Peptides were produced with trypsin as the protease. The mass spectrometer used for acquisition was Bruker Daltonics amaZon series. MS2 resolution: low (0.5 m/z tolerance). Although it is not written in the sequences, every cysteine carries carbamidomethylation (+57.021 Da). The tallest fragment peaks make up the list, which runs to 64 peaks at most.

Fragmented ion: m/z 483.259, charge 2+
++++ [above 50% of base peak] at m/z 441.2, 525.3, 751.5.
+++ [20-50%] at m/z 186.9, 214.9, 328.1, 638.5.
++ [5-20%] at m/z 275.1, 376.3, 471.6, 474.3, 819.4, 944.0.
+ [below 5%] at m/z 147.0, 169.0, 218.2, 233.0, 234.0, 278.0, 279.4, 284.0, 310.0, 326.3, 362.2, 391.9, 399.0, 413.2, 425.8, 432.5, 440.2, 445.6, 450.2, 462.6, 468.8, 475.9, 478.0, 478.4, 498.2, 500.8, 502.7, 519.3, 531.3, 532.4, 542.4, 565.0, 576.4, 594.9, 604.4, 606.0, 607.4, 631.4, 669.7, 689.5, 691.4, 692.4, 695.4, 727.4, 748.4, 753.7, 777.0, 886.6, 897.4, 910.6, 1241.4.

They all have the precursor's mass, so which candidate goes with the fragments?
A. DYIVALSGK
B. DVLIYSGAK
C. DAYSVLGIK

Option B: DVLIYSGAK.

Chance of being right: 99%
Peak assignments:
a2	186.9
b2	214.9
y2	218.2
y3	275.1
b3	328.1
y4	362.2
y7 2+	376.3
a4	413.2
y8 2+	425.8
b4	441.2
precursor-H2O 2+	474.3
y5	525.3
a5	576.4
b5	604.4
y6	638.5
b6	691.4
b7	748.4
y7	751.5
b8	819.4